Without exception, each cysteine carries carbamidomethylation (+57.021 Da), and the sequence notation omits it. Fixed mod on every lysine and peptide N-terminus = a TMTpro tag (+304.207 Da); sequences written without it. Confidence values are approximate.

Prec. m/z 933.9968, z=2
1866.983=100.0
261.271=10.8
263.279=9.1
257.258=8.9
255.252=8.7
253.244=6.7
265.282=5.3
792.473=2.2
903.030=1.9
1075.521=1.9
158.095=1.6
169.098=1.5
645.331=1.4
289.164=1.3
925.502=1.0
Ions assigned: y(3) 289.164 | y(6) 645.331 | y(10) 1075.521 | b(5) 792.473 | y(1)-NH3 158.095 | precursor-NH3 2+ 925.502 | precursor 1866.983
Peptide candidates:
1. VTSSIPAFDLQDGGR [60%]
2. none of these [40%]
Measured neutral mass: 1865.979 Da

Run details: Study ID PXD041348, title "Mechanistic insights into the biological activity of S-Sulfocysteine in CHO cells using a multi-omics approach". Sample species: Cricetulus griseus. Sample conditions: run type: fraction series; strain: CHO-K1 GS; material: cells; extract: tryptic peptides, high pH reversed-phase fraction; fraction: fraction 3. The enzyme used for digestion was trypsin. Mass spectrometer: timsTOF Pro.